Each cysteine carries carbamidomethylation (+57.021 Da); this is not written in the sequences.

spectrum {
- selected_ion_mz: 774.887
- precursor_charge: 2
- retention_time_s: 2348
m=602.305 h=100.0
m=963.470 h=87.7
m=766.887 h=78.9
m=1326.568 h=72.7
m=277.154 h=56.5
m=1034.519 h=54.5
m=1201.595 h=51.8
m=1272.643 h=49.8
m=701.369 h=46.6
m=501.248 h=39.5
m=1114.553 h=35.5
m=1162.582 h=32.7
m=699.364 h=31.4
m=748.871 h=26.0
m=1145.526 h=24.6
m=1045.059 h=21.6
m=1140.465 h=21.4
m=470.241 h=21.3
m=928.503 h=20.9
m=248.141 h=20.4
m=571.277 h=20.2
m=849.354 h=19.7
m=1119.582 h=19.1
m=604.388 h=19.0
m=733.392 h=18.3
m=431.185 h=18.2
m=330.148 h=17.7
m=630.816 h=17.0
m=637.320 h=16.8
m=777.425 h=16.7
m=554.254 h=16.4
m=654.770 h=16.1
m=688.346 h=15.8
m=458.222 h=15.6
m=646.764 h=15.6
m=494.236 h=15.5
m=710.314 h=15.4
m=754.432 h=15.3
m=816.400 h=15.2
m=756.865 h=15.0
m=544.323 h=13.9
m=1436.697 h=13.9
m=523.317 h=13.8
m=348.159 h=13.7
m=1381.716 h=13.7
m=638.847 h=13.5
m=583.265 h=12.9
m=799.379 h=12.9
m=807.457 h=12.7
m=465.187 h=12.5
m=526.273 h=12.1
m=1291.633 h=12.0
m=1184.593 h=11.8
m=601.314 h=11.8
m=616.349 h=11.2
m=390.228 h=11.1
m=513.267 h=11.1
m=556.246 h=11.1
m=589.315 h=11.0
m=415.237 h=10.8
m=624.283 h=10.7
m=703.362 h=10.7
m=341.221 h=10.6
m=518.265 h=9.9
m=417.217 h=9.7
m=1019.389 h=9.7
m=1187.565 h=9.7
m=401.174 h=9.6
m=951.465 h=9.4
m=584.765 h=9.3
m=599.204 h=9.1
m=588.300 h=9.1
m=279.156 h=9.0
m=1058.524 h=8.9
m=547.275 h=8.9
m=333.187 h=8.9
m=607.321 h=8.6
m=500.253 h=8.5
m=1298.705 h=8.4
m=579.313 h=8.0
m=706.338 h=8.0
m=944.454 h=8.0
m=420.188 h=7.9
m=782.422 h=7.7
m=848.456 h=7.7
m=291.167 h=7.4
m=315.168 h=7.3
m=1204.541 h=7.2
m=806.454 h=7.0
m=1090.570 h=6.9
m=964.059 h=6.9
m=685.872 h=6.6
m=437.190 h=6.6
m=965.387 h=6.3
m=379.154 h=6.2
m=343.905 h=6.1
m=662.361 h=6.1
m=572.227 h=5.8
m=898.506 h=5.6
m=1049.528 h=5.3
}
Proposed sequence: IYASGENLVTWAD(-h2o)K
ID confidence: very likely
Alternatives: none
Chemical formula: C71H105N17O22
Monoisotopic mass: 1547.7620 Da
Share of listed intensity explained: 23%
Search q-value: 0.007
Observed mass: 1547.759 Da
Order not fixed by the main ion series: I1-Y2, G5-E6, N7-L8, A12-K14
Peaks accounted for:
- b2, 277.154
- y3, 315.168
- b4-H2O, 417.217
- y4, 501.248
- y5, 602.305
- y6, 701.369
- y8, 928.503
- y10, 1114.553
- y11, 1201.595
- y12, 1272.643

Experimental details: Source species: Flavobacterium johnsoniae. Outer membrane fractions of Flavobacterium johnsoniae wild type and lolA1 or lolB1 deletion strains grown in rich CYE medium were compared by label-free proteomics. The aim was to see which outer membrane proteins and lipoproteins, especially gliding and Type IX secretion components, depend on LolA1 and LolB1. Peptides were produced with trypsin as the protease. The peptides were measured on timsTOF Pro.